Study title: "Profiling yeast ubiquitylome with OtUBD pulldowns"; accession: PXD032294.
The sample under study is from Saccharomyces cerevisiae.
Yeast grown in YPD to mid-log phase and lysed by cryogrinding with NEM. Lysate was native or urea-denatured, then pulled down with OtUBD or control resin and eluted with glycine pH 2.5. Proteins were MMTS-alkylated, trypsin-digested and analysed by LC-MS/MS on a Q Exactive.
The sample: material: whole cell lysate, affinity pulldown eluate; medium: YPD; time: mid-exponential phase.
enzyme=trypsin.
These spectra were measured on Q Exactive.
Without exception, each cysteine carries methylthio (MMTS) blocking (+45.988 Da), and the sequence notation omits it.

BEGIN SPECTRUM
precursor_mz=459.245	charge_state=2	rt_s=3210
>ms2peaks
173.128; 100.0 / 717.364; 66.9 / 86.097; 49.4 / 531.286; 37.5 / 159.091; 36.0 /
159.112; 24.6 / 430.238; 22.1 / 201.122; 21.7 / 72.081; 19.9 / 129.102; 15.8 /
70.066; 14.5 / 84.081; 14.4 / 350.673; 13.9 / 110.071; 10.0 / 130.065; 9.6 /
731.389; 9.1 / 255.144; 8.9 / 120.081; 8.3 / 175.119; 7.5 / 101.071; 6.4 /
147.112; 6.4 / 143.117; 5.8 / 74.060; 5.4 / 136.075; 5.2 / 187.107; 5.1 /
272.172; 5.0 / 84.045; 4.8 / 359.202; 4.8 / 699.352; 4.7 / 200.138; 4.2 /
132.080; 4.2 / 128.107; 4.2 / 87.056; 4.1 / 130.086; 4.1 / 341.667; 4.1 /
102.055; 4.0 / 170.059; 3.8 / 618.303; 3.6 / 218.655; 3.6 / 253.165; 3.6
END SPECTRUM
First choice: TVWTASPR
Posterior probability: 99%
Mods: none; Elemental formula: C41H64N12O12; Intensity explained: 63%; Backbone bonds with an ion: 6 of 7; Protein's organism: Saccharomyces cerevisiae; Observed mass: 916.475 Da; Order not fixed by the main ion series: T1-V2
What each peak is: 175.12: y1 | 272.17: y2 | 359.20: y3 | 430.24: y4 | 531.29: y5 | 717.36: y6 | 201.12: b2 | 255.14: y2-NH3 | 699.35: y6-H2O | 350.67: y6-NH3++ | 74.06: a1 | 173.13: a2 | 70.07: P immonium | 72.08: V immonium | 159.09: W immonium